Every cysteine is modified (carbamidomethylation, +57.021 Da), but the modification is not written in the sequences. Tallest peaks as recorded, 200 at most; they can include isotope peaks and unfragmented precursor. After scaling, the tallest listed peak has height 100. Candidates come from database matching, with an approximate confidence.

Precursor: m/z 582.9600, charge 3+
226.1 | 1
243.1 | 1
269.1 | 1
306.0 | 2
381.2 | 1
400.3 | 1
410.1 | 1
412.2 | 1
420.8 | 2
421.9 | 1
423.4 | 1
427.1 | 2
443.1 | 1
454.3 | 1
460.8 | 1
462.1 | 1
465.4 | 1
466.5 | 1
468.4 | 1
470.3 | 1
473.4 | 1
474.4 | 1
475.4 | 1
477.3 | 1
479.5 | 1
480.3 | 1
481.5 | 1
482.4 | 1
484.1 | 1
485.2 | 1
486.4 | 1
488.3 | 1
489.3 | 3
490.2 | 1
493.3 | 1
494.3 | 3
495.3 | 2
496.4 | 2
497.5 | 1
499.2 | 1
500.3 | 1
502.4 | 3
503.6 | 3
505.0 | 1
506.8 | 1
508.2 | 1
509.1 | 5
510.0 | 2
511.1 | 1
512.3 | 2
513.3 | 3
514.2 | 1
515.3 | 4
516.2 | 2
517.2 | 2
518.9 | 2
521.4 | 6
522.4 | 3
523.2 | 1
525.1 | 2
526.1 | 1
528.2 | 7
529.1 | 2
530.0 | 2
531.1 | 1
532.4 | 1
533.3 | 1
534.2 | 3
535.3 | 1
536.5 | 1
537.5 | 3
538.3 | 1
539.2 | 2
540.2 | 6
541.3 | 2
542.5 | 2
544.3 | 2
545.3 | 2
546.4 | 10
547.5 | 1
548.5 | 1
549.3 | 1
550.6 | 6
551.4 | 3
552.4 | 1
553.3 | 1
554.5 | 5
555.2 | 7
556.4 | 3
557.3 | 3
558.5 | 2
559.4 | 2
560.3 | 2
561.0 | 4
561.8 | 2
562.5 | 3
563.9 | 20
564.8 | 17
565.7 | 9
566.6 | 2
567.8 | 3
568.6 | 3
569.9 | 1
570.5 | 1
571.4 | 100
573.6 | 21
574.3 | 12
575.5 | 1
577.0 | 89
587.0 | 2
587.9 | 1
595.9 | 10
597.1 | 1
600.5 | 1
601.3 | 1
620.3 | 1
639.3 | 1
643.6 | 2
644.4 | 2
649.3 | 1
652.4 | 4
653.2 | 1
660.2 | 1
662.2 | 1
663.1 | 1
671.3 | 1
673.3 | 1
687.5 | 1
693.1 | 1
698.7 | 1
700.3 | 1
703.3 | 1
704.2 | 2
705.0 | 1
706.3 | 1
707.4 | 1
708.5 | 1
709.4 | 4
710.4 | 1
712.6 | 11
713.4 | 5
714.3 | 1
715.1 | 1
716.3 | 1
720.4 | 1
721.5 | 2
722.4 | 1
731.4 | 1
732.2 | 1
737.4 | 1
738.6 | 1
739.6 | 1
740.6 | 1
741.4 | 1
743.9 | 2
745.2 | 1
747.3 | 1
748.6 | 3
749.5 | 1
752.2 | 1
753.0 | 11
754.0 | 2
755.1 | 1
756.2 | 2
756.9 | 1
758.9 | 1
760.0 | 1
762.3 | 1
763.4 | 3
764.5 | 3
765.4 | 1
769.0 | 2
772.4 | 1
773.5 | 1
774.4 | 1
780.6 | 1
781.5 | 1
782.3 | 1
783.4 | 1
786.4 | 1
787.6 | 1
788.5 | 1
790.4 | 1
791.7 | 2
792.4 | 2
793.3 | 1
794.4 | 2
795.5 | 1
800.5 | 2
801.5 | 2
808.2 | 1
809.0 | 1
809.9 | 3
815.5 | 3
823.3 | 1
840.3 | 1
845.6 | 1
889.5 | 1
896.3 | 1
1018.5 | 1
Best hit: QNSNLVNHQRIHTGE
Confidence: confident, 99%
Modifications: none
Chemical formula: C71H115N27O25
Calculated monoisotopic mass: 1745.8557 Da
Intensity explained: 25%
Bond coverage: 8 of 14
Order taken from the database: H8-H12, T13-E15
Fragment matches: 306.0 [y3]; 489.3 [y8²⁺]; 546.4 [y9²⁺]; 595.9 [y10²⁺]; 652.4 [y11²⁺]; 709.4 [y12²⁺]; 753.0 [y13²⁺]; 809.9 [y14²⁺]; 721.5 [b12²⁺]; 427.1 [b4-NH3]; 712.6 [b12-H2O²⁺ or y6]; 577.0 [prec-H2O³⁺]

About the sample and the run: Experimental condition: run type: standard; material: synthetic tryptic peptide pool. The peptide ions were fragmented by CID; the mass spectrometer was Orbitrap Fusion ETD. Expect fragment mass errors of up to 0.5 m/z. Sample: chemically synthesised peptides.